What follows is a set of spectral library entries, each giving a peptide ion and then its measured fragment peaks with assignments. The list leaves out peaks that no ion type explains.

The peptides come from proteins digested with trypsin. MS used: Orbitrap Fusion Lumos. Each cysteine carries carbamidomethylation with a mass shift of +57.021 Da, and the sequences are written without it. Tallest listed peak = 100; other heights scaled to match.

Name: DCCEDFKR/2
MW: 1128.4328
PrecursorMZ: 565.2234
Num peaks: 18
133.043 11 imm(C(cam))
175.119 20 y1
248.069 9 a2
276.064 20 b2
303.213 7 y2
405.106 6 internal CED
436.095 3 b3
450.281 22 y3
498.703 4 y7-H2O(2+)
507.709 23 y7(2+)
556.222 4 precursor-H2O(2+)
556.714 5 precursor-NH3(2+)
676.338 9 y5-H2O
694.351 39 y5
836.373 3 y6-H2O
837.356 12 y6-NH3
854.381 100 y6
997.391 11 y7-NH3
Reliability: 99%

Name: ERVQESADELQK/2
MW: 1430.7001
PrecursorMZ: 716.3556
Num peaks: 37
101.071 8 imm(Q)
102.055 6 a1
129.102 18 y1-H2O
130.086 12 y1-NH3
147.113 20 y1
242.150 3 internal LQ
245.076 4 internal DE
257.160 13 y2-H2O
258.143 27 y2-NH3
269.124 4 b2-NH3
275.171 13 y2
371.228 10 y3-NH3
388.255 6 y3
429.197 6 internal ADEL
499.288 3 y4-H2O
500.273 5 y4-NH3
513.274 5 b4
517.298 8 y4
642.320 9 b5
707.353 8 precursor-H2O(2+)
729.353 5 b6
772.397 3 a7
790.394 2 y7
800.390 10 b7
897.398 7 b8-H2O
915.414 71 b8
919.429 2 y8
1016.464 11 a9
1026.442 7 b9-H2O
1044.457 100 b9
1129.544 20 y10-NH3
1139.527 5 b10-H2O
1146.554 3 y10
1157.541 43 b10
1267.585 3 b11-H2O
1285.599 23 b11
1302.661 6 y11
Reliability: 99%

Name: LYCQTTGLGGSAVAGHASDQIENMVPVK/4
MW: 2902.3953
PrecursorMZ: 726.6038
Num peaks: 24
110.071 6 imm(H)
129.102 18 y1-H2O
130.086 7 y1-NH3
136.075 26 imm(Y)
147.112 16 y1
249.159 25 a2
277.155 11 b2
343.233 66 y3
437.182 8 b3
665.858 5 y12(2+)
816.427 13 y7
847.939 15 y16(2+)
937.441 8 b8
955.489 7 y19(2+)
975.500 5 y20-NH3(2+)
1040.540 7 y21(2+)
1320.643 6 b26-H2O(2+)
1524.778 22 y14
1595.811 37 y15
1765.935 16 y17
1852.958 15 y18
1966.995 100 y20
2137.095 25 y22
2238.159 12 y23
Reliability: 99%